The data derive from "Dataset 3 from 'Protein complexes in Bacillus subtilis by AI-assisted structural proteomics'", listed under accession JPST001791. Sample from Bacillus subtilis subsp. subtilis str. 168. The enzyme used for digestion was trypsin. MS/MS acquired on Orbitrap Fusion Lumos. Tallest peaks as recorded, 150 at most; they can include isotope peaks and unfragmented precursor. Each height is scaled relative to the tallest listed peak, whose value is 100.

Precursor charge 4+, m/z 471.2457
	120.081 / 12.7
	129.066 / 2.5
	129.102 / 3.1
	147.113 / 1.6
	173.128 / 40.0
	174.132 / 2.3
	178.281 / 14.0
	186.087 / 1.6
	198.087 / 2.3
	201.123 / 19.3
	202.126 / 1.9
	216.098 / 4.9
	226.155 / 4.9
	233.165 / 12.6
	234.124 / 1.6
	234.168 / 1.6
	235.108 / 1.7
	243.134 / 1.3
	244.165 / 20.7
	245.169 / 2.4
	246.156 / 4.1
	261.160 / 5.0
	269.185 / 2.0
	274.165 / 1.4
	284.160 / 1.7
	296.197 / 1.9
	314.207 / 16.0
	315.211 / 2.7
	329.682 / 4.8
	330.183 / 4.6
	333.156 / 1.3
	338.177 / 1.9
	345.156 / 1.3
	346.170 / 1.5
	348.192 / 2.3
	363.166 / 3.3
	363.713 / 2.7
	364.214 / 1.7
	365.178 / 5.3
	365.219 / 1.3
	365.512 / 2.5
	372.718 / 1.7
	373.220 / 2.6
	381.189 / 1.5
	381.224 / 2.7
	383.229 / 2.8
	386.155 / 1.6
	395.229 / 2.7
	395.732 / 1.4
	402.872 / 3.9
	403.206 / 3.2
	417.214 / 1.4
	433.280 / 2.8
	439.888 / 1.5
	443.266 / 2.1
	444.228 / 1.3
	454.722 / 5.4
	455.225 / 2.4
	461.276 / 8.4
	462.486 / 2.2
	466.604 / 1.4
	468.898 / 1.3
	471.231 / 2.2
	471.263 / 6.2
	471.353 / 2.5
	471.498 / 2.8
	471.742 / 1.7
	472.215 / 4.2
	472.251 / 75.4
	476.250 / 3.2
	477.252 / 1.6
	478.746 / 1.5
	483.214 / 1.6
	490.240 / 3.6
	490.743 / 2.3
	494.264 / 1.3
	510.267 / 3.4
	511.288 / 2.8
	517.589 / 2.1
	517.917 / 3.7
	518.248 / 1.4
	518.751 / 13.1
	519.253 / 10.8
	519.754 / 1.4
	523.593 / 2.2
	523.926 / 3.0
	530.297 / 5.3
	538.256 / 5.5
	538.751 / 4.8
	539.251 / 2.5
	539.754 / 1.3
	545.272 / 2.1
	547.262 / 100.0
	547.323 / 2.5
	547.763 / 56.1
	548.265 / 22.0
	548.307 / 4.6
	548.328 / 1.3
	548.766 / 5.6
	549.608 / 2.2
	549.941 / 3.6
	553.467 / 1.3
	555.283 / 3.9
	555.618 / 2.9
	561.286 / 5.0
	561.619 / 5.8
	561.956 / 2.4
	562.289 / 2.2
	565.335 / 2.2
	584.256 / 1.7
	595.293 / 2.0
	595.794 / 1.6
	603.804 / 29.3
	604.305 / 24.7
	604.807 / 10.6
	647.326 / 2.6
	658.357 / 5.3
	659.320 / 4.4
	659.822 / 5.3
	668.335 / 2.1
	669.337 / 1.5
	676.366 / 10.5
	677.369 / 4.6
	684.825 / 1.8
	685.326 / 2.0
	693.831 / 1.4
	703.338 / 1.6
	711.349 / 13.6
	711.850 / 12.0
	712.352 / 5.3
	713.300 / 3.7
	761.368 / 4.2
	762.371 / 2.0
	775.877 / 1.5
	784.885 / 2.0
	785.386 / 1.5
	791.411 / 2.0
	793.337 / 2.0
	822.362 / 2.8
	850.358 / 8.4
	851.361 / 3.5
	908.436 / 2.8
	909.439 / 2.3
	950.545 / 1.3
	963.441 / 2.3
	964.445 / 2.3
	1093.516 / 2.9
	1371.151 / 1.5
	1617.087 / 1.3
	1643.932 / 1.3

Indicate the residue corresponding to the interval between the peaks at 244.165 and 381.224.
Subtraction gives 137.059, which matches the residue mass of histidine (H) (137.059).

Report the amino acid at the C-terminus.
The residue is lysine (K).

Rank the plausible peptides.
1. SLLFSQLGGAFNHEHPK, 99%

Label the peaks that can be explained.
147.113,y1
244.165,y2
381.224,y3
510.267,y4
647.326,y5
761.368,y6
381.189,y6²⁺
908.436,y7
454.722,y7²⁺
490.240,y8²⁺
518.751,y9²⁺
346.170,y9³⁺
1093.516,y10
547.262,y10²⁺
365.178,y10³⁺
603.804,y11²⁺
402.872,y11³⁺
711.349,y13²⁺
784.885,y14²⁺
523.593,y14³⁺
561.286,y15³⁺
201.123,b2
314.207,b3
461.276,b4
548.307,b5
676.366,b6
129.102,y1-H2O
226.155,y2-H2O
538.256,y10-H2O²⁺
538.751,y10-NH3²⁺
595.293,y11-NH3²⁺
659.320,y12-NH3²⁺
775.877,y14-H2O²⁺
296.197,b3-H2O
443.266,b4-H2O
530.297,b5-H2O
658.357,b6-H2O
173.128,a2
433.280,a4
129.066,int GA
186.087,int GGA
198.087,int SQ-H2O
216.098,int SQ
233.165,int LF-CO
235.108,int FS
261.160,int LF
330.183,int LFS-H2O
333.156,int AFN
345.156,int FSQ-H2O
348.192,int LFS
363.166,int FSQ
476.250,int LFSQ
120.081,Imm-F
174.132,a2 M+1
202.126,b2 M+1
234.168,int LF-CO M+1
245.169,y2 M+1
315.211,b3 M+1
365.512,y10³⁺ M+1
403.206,y11³⁺ M+1
455.225,y7²⁺ M+1
477.252,int LFSQ M+1
490.743,y8²⁺ M+1
519.253,y9²⁺ M+1
519.754,y9²⁺ M+2
523.926,y14³⁺ M+1
539.251,y10-NH3²⁺ M+1
539.754,y10-NH3²⁺ M+2
547.763,y10²⁺ M+1
548.265,y10²⁺ M+2
548.766,y10²⁺ M+3
561.619,y15³⁺ M+1
561.956,y15³⁺ M+2
562.289,y15³⁺ M+3
595.794,y11-NH3²⁺ M+1
604.305,y11²⁺ M+1
604.807,y11²⁺ M+2
659.822,y12-NH3²⁺ M+1
677.369,b6 M+1
711.850,y13²⁺ M+1
712.352,y13²⁺ M+2
762.371,y6 M+1
785.386,y14²⁺ M+1
909.439,y7 M+1

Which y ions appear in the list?
y1, y2, y3, y4, y5, y6, y7, y8, y9, y10, y11, y13, y14 and y15.